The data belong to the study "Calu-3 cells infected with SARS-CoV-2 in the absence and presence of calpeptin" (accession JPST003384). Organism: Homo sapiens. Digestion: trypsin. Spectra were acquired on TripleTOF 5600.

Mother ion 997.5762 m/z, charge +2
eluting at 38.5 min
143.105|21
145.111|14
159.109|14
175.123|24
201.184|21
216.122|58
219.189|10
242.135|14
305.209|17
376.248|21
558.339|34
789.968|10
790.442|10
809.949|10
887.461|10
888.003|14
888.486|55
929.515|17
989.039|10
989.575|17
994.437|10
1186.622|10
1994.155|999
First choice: [iTRAQ8plex]-AK[iTRAQ8plex]QEELEAALQR
Reliability: good, 90%
Mods: an iTRAQ 8-plex tag on the N-terminus and an iTRAQ 8-plex tag on K2 | Precursor mass error: -2.0 ppm | Backbone bonds with an ion: 6 of 11 | Source protein: Keratin, type II cytoskeletal 7 (KRT7, P08729) | Stretches of unproven order: Q3-E4, E5-E7, L10-Q11
Peak identities:
143.105|21 (?)
145.111|14 (?)
159.109|14 (?)
175.123|24 (y1)
201.184|21 (?)
216.122|58 (?)
219.189|10 (?)
242.135|14 (?)
305.209|17 (?)
376.248|21 (b1)
558.339|34 (y5)
789.968|10 (b9++)
790.442|10 (?)
809.949|10 (y11++)
887.461|10 (?)
888.003|14 (?)
888.486|55 (?)
929.515|17 (y8)
989.039|10 (?)
989.575|17 (?)
994.437|10 (?)
1186.622|10 (y10)
1994.155|999 (precursor)